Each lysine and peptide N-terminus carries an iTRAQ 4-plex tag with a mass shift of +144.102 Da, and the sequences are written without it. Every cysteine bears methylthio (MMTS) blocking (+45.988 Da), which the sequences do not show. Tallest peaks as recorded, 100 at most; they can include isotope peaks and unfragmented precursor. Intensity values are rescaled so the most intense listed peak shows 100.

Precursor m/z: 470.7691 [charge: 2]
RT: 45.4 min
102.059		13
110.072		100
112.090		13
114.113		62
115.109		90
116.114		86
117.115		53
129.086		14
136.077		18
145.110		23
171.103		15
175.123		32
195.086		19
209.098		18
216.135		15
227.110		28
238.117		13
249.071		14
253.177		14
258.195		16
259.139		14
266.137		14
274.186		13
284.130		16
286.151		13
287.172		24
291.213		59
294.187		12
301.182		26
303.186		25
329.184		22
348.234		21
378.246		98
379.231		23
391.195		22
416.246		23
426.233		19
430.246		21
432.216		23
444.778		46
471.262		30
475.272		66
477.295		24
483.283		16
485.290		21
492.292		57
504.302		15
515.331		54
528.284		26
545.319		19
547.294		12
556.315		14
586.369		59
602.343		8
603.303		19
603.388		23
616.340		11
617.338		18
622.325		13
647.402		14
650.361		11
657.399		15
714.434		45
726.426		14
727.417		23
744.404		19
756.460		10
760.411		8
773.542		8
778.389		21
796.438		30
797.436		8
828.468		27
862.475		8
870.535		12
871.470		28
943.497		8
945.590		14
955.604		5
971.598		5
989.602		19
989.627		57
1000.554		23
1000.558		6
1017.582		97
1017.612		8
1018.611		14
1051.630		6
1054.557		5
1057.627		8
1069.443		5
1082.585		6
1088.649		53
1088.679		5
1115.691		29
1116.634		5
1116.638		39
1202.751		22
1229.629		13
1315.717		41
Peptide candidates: {"LLSGAAGHA": "99%"}
Modifications: only the fixed ones
Chemical formula: C38[13C]3H69N12[15N]O12
Theoretical neutral mass: 939.5260 Da
Mass error: -2.5 ppm
Explained intensity: 26%
Backbone bonds with an ion: 5 of 8
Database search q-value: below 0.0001
Assignments: immonium H 110.072, reporter 114.113, reporter 115.109, reporter 116.114, reporter 117.115, tag ion 145.110, y2 227.110, b1 258.195, y3 284.130, b4 515.331, b5 586.369, b6 657.399, b7 714.434

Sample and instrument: Source organism: Acidithiobacillus ferrooxidans ATCC 53993. Experimental condition: strain: ATCC 53993; material: cells; itraq mix: control (114), adapted to 100 mM CdSO4 (115), 60 min shock in 75 mM CdSO4 (116). Proteins were cut into peptides with trypsin. Run on TripleTOF 5600.